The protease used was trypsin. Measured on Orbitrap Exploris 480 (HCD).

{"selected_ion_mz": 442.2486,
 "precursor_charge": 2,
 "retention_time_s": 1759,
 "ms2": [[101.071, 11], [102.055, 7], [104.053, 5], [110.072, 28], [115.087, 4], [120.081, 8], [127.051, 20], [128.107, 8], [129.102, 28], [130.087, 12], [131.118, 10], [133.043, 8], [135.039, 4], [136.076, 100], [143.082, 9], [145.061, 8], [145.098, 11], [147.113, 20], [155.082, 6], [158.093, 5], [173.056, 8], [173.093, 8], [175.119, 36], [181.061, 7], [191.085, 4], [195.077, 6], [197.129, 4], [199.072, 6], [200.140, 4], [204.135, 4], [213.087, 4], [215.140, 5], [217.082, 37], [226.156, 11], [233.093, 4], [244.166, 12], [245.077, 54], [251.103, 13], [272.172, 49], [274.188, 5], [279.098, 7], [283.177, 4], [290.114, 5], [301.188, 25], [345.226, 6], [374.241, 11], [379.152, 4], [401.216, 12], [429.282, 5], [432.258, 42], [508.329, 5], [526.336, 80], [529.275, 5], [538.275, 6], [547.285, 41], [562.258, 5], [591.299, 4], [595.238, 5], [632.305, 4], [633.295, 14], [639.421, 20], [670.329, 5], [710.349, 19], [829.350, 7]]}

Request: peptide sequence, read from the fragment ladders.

The precursor at m/z 442.2486 with charge 2+ has a neutral mass of 882.483 Da.

y ladder, starting at 19.018 for water plus a proton, read from the C-terminus:
y1 147.113: +128.095 = K
y2 244.166: +97.053 = P
y3 301.188: +57.022 = G
y4 429.282: +128.094 = K
y5 526.336: +97.054 = P
y6 639.421: +113.085 = L/I
Going from the last y ion to the whole peptide (MH+): 244.07 = a gap (could be D + E, or M(+15.99) + P, in either order)

These steps get as far as <gap 244.07>LPKGPK, leaving the gaps open. Mass does not tell L from I, so L stands for either.

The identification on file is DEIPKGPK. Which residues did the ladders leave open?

The gap of 244.07 is DE, calculated 244.070.
Whole peptide: calculated 882.481 Da, measured 882.483.

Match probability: 99%
Assigned peaks:
ion	m/z
y1 +K	147.11
y2 +P	244.17
y3 +G	301.19
y4 +K	429.28
y5 +P	526.34
y6 +I	639.42
b2 +DE	245.08
y1-18	129.10
y1-17	130.09
y2-18	226.16
y3-18	283.18
a2	217.08
Imm-E	102.06